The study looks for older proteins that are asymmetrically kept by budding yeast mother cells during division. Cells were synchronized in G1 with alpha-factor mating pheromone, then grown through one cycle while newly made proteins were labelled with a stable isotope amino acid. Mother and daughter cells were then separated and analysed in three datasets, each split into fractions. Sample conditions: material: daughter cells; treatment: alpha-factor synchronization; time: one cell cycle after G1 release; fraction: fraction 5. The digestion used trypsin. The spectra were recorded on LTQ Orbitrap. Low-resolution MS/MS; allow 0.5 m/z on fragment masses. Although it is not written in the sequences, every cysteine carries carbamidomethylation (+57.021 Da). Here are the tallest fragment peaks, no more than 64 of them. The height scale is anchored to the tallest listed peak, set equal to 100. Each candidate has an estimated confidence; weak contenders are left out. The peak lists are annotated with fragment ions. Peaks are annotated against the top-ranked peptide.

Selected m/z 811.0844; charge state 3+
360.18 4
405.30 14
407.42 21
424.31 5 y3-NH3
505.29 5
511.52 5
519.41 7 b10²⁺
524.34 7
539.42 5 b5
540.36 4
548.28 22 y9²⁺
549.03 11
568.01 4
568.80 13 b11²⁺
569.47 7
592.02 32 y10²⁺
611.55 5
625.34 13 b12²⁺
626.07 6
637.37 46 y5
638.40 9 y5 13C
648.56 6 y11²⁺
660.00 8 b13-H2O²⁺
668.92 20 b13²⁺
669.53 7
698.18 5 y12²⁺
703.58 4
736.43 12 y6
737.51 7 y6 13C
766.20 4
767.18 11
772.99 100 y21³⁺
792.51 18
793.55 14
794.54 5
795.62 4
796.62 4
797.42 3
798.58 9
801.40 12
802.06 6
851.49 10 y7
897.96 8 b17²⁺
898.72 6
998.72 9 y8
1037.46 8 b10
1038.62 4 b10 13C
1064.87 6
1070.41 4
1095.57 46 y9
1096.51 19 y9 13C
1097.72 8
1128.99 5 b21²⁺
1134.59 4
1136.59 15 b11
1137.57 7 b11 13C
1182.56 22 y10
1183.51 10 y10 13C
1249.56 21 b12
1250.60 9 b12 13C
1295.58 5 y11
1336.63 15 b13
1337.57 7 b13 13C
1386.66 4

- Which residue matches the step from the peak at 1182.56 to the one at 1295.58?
  The interval measures 113.02 and matches leucine or isoleucine (L/I), residue mass 113.08.

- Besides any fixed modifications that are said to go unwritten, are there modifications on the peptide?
  No, none to report.

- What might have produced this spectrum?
  DPVARPGQSEVISPFDVPVHER, high, 99%

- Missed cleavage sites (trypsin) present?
  No site was missed.

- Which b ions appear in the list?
  b5, b10, b11, b12, b13, b17 and b21.

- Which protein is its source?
  Small ribosomal subunit protein uS4m (NAM9, P27929), residues 455 to 476.

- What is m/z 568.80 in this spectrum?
  At m/z 568.80: b11²⁺, corresponding to the first 11 residues (DPVARPGQSEV), charge 2+.